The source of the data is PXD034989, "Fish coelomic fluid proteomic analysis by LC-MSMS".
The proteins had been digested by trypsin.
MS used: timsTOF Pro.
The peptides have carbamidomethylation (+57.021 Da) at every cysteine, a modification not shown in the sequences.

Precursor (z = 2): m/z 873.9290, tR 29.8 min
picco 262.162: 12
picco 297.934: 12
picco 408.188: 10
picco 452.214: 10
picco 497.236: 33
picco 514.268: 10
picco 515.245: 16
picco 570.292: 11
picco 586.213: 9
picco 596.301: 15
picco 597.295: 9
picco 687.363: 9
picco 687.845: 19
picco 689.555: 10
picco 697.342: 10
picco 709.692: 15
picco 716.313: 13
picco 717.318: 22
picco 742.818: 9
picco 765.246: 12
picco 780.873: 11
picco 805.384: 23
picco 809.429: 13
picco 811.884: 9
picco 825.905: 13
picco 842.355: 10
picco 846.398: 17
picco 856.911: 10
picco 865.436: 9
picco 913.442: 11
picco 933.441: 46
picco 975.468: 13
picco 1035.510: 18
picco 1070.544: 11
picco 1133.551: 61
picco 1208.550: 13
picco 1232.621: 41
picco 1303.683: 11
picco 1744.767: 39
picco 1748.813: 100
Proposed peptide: VGSEAAVTVQQSAESQR 90%
Molecular formula: C70H119N23O29
Precursor error: -6.3 ppm
Intensity explained: 38%
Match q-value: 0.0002
Measured neutral mass: 1745.843 Da
Order not shown by the fragments: V1-E4, T8-V9, S12-R17
Marked peaks:
497.236 → b6-H2O
515.245 → b6
596.301 → b7-H2O
687.845 → y13 2+
697.342 → b8-H2O
805.384 → y7
865.436 → p-NH3 2+
933.441 → y8
1070.544 → b11
1133.551 → y10
1232.621 → y11